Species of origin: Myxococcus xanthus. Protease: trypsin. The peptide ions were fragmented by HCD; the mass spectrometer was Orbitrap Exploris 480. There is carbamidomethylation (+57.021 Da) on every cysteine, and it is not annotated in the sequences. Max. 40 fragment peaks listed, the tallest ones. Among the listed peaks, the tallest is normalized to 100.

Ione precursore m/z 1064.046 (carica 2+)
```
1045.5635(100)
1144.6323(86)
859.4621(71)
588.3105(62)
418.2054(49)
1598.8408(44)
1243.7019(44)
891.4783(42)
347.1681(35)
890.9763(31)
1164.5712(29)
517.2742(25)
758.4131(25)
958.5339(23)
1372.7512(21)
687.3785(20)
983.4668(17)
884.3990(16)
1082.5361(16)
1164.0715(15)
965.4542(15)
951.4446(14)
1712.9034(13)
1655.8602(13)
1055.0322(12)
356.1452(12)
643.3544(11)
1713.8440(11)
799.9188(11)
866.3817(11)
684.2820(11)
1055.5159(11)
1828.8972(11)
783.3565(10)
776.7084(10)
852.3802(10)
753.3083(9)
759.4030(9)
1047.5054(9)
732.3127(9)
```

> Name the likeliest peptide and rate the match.
LSVDGGPEEVVSVTAVAVAN(+0.98)GR 0.95

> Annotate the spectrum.
1045.5635 y11+
1144.6323 y12+
859.4621 y9+
588.3105 y6+
418.2054 y4+
1598.8408 y16+
1243.7019 y13+
347.1681 y3+
517.2742 y5+
758.4131 y8+
958.5339 y10+
1372.7512 y14+
687.3785 y7+
983.4668 b10+
884.3990 b9+
1082.5361 b11+
965.4542 b10-H2O+
1655.8602 y17+
356.1452 internal PEE
799.9188 y16++
866.3817 b9-H2O+

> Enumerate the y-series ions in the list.
y3, y4, y5, y6, y7, y8, y9, y10, y11, y12, y13, y14, y16 and y17.

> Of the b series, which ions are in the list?
b9, b10 and b11.

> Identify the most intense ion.
The annotation at m/z 1045.5635 is y11+, which stands for the last 11 residues (SVTAVAVANGR), charge 1+.

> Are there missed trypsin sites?
Count: 0.